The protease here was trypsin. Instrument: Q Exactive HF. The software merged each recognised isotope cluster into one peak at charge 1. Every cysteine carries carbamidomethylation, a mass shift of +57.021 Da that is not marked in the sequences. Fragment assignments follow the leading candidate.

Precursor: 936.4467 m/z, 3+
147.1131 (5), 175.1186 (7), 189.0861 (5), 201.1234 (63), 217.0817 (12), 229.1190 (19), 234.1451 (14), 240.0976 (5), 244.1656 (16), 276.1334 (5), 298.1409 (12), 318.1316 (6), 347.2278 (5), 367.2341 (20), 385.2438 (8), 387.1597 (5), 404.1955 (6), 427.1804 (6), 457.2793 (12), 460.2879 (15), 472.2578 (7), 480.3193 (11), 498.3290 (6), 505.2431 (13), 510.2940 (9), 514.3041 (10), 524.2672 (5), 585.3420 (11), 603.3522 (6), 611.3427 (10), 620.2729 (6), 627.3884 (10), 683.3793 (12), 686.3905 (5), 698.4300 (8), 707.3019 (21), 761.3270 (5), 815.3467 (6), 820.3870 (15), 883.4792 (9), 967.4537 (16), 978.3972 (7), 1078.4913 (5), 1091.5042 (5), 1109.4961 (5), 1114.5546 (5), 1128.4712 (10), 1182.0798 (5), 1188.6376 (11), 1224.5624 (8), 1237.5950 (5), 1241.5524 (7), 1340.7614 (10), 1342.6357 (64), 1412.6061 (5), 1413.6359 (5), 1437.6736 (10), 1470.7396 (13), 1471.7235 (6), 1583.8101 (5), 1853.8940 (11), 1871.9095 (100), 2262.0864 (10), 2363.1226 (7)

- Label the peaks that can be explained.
  147.1131: y1, 234.1451: y2, 347.2278: y3, 510.2940: y4, 611.3427: y5, 1114.5546: y9, 1342.6357: y11, 1470.7396: y12, 1583.8101: y13, 2262.0864: y19, 2363.1226: y20, 1182.0798: y20^2, 229.1190: b2, 1237.5950: y21-18^2, 298.1409: b3-18, 427.1804: b4-18, 201.1234: a2, 318.1316: int SET

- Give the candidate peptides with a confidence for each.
    DLSETSFQNAMLKPMCETLTYISK | 0.99

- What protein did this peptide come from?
  E3 ubiquitin-protein ligase listerin (Ltn1, A0A8C2MX58), residues 1364 to 1387; number of other genes with the same peptide: 1.

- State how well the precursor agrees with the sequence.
  Against the calculated m/z of 936.4482, the error is -1.6 ppm.